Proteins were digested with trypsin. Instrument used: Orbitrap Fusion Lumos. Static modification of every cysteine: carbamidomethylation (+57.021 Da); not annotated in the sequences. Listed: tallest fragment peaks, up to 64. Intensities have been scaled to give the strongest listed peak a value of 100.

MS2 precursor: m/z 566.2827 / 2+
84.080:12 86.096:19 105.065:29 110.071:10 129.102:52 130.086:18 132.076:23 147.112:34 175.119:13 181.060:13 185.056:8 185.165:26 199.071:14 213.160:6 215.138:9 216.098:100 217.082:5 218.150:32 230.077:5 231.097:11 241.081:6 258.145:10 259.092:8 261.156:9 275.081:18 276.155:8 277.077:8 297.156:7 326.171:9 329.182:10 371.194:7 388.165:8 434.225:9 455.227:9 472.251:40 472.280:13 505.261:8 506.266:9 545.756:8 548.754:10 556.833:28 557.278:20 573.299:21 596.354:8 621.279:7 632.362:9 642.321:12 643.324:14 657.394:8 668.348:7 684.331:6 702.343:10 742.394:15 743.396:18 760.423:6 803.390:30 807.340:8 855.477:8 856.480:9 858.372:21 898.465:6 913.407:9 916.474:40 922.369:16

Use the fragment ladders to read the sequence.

The precursor m/z of 566.2827 at charge 2+ translates to a neutral mass of 1130.551 Da.

y series read C-terminus first; origin at water plus a proton (19.018):
y1 147.112: +128.094 = K
y2 261.156: +114.044 = N
y4 472.251: +211.095 = a gap (could be N + P, in either order)
y5 573.299: +101.048 = T
y6 702.343: +129.044 = E
y7 803.390: +101.047 = T
y8 916.474: +113.084 = L/I
Step from the final y ion to the whole peptide (MH+): 215.08 = a gap (could be N + T, or Q + S, in either order)

The b-ion series, read from the N-terminus, with a start of 1.007 (one proton):
b2 216.098: +215.091 = a gap (could be N + T, or Q + S, in either order)
b3 329.182: +113.084 = L/I

Combined: {215.091}LTET{211.095}NK. These steps give only the mass of each gap. L = Leu or Ile.

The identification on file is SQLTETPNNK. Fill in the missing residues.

- SQ: calculated 215.091, observed 215.091
- PN: calculated 211.096, observed 211.095
The whole peptide comes to 1130.557 Da, against 1130.551 measured.

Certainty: 99%
Peak identities:
84.080: K-NH3 immonium
86.096: L/I immonium
129.102: y1-H2O
130.086: y1-NH3
147.112: y1
199.071: b2-NH3
215.138: internal-LT
216.098: b2
231.097: internal-TE
261.156: y2
329.182: b3
455.227: y4-NH3
472.251: y4
557.278: p-H2O^2
573.299: y5
684.331: y6-H2O
702.343: y6
803.390: y7
898.465: y8-H2O
916.474: y8
Probably co-isolated: NCIVHATDAK (2+, m/z 564.78): y2 218.150, b2 275.081, b3 388.165, y4 434.225, y5 505.261, y6 642.321